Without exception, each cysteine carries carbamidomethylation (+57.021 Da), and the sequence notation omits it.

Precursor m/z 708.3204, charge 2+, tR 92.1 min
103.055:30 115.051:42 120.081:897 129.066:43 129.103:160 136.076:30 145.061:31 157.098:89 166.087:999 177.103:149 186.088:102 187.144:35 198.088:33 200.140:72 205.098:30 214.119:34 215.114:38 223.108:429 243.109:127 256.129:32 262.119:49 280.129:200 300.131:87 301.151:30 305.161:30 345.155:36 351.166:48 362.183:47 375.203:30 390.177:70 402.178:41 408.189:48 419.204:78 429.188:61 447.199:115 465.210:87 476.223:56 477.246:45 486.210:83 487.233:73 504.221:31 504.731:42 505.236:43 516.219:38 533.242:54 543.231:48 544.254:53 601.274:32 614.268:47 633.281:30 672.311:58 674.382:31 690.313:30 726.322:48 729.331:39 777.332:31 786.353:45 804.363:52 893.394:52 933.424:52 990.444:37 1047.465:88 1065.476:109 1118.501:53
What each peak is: 166.087 [y1 +F], 223.108 [y2 +G], 280.129 [y3 +G], 351.166 [y4 +A], 408.189 [y5 +G], 465.210 [y6 +G], 726.322 [y9 +GGF], 157.098 [b2 +GV], 214.119 [b3 +G], 301.151 [b4 +S], 505.236 [b6 +GF], 804.363 [b11], 1065.476 [b14 +FGG], 205.098 [y2-H2O], 262.119 [y3-H2O], 487.233 [b6-H2O], 544.254 [b7-H2O], 601.274 [b8-H2O], 672.311 [b9-H2O], 729.331 [b10-H2O], 786.353 [b11-H2O], 933.424 [b12-H2O], 990.444 [b13-H2O], 1047.465 [b14-H2O], 1118.501 [b15-H2O], 129.103 [a2], 477.246 [a6], 115.051 [internal GG], 129.066 [internal GA], 145.061 [internal GS], 186.088 [internal GGA], 243.109 [internal GGAG], 120.081 [immonium F]
Possible peptides: {"GVGSGFGGAGGFGGAGGF": 0.99}
Modifications: none | Elemental formula: C63H86N18O20 | Monoisotopic mass: 1414.6266 Da | Precursor error: -0.2 ppm | Bonds covered: 12 of 17 | Protein: Keratin, type II cytoskeletal 2 oral (KRT76, Q01546) | Protein positions: 111-128 | Species: Homo sapiens | Order taken from the database: G1-V2, G5-F6, G7-A9

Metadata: The sample comes from Homo sapiens. Recorded for this sample: material: saliva; clinical group: healthy; fraction: 7. Method used for fragmentation: HCD.